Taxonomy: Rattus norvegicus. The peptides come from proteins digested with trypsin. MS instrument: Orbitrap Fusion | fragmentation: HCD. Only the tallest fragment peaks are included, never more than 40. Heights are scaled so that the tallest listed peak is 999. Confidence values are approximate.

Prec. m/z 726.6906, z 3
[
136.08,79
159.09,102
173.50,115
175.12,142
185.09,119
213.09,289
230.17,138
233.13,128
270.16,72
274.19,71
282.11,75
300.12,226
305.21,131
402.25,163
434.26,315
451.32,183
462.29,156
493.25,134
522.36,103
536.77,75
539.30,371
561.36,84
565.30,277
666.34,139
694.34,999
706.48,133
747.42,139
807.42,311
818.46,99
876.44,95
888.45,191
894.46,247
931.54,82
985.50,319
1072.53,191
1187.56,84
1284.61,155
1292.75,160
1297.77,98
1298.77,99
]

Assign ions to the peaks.
175.12 = y1 +R, 274.19 = y2 +V, 402.25 = y3 +Q, 539.30 = y4 +H, 270.16 = y4++, 888.45 = y6 +YW, 985.50 = y7 +P, 493.25 = y7++, 1072.53 = y8 +S, 536.77 = y8++, 1187.56 = y9 +D, 1284.61 = y10 +P, 434.26 = b1 +(tmtpro)-E, 565.30 = b2 +M, 694.34 = b3 +E, 807.42 = b4 +L, 894.46 = b5 +S, 876.44 = b5-H2O, 666.34 = a3, 185.09 = int SP, 213.09 = int PD, 282.11 = int SPD-H2O, 300.12 = int SPD, 136.08 = imm(Y), 159.09 = imm(W), 305.21 = tag ion

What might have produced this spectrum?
{"(tmtpro)-EMELSPDSPYWHQVR": "99%"}